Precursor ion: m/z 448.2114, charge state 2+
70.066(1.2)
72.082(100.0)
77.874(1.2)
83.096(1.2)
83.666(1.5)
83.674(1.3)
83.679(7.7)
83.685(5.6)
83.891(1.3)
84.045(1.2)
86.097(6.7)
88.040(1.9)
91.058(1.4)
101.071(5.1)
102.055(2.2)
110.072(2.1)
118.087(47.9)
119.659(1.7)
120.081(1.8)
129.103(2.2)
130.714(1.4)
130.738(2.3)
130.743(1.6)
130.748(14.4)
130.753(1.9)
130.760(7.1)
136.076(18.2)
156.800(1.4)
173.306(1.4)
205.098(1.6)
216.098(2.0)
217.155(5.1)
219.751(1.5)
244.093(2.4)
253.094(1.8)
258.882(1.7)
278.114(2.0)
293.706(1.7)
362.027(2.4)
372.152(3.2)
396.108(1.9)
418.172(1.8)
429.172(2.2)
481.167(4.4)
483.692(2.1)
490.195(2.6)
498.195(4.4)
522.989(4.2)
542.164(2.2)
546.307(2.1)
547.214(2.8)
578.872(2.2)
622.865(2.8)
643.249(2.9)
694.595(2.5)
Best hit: NEQGSYVV - 95%
Calculated monoisotopic mass: 894.4083 Da
Precursor error: -0.1 ppm
Intensity explained: 62%
Protein match: DNA damage-binding protein 1 (DDB1, Q16531)
Species: Homo sapiens
Measured neutral mass: 894.408 Da
Ions assigned: 72.08 (imm(V)) | 84.05 (imm(E-H2O)) | 101.07 (imm(Q)) | 102.06 (imm(E)) | 118.09 (y1) | 136.08 (imm(Y)) | 216.10 (a2) | 217.16 (y2) | 244.09 (b2) | 372.15 (b3) | 429.17 (b4) | 498.20 (b5-H2O)

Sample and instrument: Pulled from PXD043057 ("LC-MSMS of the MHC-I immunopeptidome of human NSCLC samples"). The sample was taken from Homo sapiens. Experimental condition: material: lung tumor tissue; clinical group: non-small cell lung carcinoma; extract: MHC class I immunoprecipitation (W6/32), eluted peptides. No protease digestion was performed before the peptides were measured. Acquisition instrument: orbitrap.